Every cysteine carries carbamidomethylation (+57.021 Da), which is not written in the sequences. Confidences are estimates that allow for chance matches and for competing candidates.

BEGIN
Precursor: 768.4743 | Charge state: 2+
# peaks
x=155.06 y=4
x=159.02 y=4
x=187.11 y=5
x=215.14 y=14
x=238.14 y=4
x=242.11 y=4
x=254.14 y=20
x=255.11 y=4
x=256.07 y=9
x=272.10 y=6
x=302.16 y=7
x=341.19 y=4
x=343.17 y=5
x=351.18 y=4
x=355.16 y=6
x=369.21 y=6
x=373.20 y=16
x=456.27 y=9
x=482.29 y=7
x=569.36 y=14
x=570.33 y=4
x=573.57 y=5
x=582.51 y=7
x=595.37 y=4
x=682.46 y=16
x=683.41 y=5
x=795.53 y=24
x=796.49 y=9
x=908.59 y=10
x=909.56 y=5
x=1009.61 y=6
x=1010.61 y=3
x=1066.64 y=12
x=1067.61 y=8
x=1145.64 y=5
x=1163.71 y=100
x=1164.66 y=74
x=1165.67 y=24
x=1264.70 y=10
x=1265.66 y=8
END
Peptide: ASITPGTILIILTGR(+10) [high]
Modifications: a heavy SILAC label on R15
Mass error: +1.2 ppm
Intensity explained: 80%
Bond coverage: 12 of 14
Interpreted peaks: 1163.71 -> y11, 1164.66 -> y11 13C, 795.53 -> y7, 254.14 -> b3-18, 682.46 -> y6, 373.20 -> b4, 569.36 -> y5, 1066.64 -> y10, 1264.70 -> y12, 908.59 -> y8, 456.27 -> y4, 796.49 -> y7 13C, 1265.66 -> y12 13C, 1067.61 -> y10 13C, 582.51 -> y11^2, 1009.61 -> y9, 355.16 -> b4-18, 272.10 -> b3, 683.41 -> y6 13C, 909.56 -> y8 13C, 343.17 -> y3, 1145.64 -> y11-18, 159.02 -> b2, 242.11 -> y2, 570.33 -> y5 13C, 1010.61 -> y9 13C

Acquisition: The sample originates from Homo sapiens. The mass spectrometer used for acquisition was Orbitrap Fusion. Fragment masses are of low resolution, good to about 0.5 m/z.